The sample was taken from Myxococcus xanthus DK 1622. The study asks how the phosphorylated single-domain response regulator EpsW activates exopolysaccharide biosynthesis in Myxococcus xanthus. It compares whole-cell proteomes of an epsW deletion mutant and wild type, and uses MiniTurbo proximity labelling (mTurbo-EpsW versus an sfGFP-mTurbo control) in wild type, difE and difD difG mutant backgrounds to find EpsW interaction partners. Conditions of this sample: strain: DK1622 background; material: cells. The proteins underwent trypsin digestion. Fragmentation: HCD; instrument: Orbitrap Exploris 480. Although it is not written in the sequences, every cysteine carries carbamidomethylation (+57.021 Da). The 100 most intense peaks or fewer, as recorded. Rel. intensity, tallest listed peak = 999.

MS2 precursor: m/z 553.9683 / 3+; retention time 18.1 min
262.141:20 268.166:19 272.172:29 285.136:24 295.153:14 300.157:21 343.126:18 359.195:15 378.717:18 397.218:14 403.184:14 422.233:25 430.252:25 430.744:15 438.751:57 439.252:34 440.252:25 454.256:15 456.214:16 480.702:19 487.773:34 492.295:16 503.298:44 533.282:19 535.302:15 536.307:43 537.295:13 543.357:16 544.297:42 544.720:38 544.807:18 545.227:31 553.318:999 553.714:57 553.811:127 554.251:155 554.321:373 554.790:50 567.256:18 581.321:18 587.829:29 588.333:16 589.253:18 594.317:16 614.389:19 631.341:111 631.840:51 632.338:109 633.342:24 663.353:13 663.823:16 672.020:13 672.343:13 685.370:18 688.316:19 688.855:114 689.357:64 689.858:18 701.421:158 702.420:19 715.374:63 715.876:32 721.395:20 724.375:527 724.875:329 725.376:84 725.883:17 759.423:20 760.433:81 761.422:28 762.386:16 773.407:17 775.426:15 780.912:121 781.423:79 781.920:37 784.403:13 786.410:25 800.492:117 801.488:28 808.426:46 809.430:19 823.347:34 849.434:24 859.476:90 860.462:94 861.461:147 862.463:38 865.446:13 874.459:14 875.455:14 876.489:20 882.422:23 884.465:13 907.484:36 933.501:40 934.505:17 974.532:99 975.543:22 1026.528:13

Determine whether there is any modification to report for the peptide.
The answer is no.

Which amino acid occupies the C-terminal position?
Arginine (R)

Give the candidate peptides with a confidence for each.
VLADSSLDVKEGTAVR (almost certain, 99%)

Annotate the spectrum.
300.157 → internal LAD
403.184 → internal DSSL
430.252 → y8 2+
487.773 → y9 2+
503.298 → y5
535.302 → y10-H2O 2+
587.829 → y11 2+
588.333 → y11 2+ M+1
631.341 → y12 2+
631.840 → y12 2+ M+1
688.855 → y13 2+
689.357 → y13 2+ M+1
689.858 → y13 2+ M+2
715.374 → y14-H2O 2+
715.876 → y14-H2O 2+ M+1
724.375 → y14 2+
724.875 → y14 2+ M+1
725.376 → y14 2+ M+2
725.883 → y14 2+ M+3
760.433 → y7
780.912 → y15 2+
974.532 → y9
975.543 → y9 M+1

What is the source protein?
Efflux transporter, RND family, MFP subunit (MXAN_2968, Q1D846), residues 355 to 370.